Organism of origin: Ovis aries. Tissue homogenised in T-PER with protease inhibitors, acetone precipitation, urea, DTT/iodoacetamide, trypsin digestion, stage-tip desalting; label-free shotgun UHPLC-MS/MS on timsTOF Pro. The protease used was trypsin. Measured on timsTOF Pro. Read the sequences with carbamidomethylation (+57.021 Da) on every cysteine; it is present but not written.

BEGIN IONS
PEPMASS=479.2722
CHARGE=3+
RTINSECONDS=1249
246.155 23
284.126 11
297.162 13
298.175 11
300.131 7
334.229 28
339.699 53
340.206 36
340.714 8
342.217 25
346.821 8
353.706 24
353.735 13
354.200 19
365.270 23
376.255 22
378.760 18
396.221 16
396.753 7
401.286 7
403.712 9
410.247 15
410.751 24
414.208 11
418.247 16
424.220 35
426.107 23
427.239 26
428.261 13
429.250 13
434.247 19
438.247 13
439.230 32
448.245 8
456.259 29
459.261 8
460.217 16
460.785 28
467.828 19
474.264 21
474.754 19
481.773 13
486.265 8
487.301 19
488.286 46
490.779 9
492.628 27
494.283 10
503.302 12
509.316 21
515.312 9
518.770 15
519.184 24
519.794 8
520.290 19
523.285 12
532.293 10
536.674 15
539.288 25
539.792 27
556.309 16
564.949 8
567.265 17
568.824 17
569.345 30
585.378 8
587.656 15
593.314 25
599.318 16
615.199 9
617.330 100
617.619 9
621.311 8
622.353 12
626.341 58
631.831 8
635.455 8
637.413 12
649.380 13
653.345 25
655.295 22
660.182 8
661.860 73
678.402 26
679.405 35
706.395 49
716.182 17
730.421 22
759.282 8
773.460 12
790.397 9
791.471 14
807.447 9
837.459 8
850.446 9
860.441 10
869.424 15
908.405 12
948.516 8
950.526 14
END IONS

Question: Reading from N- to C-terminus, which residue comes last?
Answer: Arginine, written R.

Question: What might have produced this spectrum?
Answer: LADRIHLEELAR
Chance of being right: 99%

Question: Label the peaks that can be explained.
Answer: 246.155 y_2 +AR | 488.286 y_4 +EL | 617.330 y_5 +E | 730.421 y_6 +L | 490.779 y_8++ +IH | 568.824 y_9++ +R | 626.341 y_10++ +D | 661.860 y_11++ +A | 456.259 b_4 | 569.345 b_5 +I | 706.395 b_6 +H | 353.706 b_6++ | 410.247 b_7++ +L | 948.516 b_8 +E | 539.288 b_9++ +E | 342.217 y_3-NH3 | 599.318 y_5-H2O | 850.446 y_7-NH3 | 481.773 y_8-H2O++ | 653.345 y_11-NH3++ | 438.247 b_4-H2O | 439.230 b_4-NH3 | 622.353 b_11-H2O++ | 428.261 a_4 | 678.402 a_6 | 539.792 b_9++ isotope

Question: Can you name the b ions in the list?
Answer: b4, b5, b6, b7, b8 and b9.

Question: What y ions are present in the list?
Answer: y2, y4, y5, y6, y8, y9, y10 and y11.

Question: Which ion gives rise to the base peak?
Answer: The peak at m/z 617.330 belongs to y_5, i.e. the last 5 residues (EELAR), charge 1+.

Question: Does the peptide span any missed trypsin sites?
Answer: 1, namely after R4.